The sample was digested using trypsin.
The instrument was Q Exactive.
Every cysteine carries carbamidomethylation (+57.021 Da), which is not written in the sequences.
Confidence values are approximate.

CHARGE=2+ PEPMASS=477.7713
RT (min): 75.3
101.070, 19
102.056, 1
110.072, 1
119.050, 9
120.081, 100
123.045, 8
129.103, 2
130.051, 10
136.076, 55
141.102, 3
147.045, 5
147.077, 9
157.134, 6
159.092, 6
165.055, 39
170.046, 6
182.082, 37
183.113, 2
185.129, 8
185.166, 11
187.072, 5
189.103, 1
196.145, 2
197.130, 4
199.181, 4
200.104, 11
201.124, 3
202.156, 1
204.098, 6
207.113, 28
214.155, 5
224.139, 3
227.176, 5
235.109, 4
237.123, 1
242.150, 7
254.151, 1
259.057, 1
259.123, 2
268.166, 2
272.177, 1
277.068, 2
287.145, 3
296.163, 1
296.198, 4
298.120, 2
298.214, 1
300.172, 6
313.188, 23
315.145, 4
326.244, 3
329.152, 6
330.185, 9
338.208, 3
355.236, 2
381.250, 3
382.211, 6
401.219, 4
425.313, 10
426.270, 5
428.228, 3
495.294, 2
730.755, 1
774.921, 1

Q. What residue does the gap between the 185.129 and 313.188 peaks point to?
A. The match is glutamine (Q): gap 128.059, residue mass 128.059.

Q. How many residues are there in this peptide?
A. 8 residues.

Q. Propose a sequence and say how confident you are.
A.
- LAQLLSFY 95%

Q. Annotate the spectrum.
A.
120.081 → F immonium
136.076 → Y immonium
157.134 → a2
182.082 → y1
183.113 → internal LS-H2O
185.129 → b2
199.181 → internal LL-CO
200.104 → internal AQ
201.124 → internal LS
207.113 → internal SF-CO
214.155 → internal QL-CO
227.176 → internal LL
235.109 → internal SF
242.150 → internal QL
296.163 → b3-NH3
313.188 → b3
329.152 → y2
355.236 → internal QLL
426.270 → b4

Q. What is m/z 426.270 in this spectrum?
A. It is b4 at m/z 426.270: the first 4 residues (LAQL), charge 1+.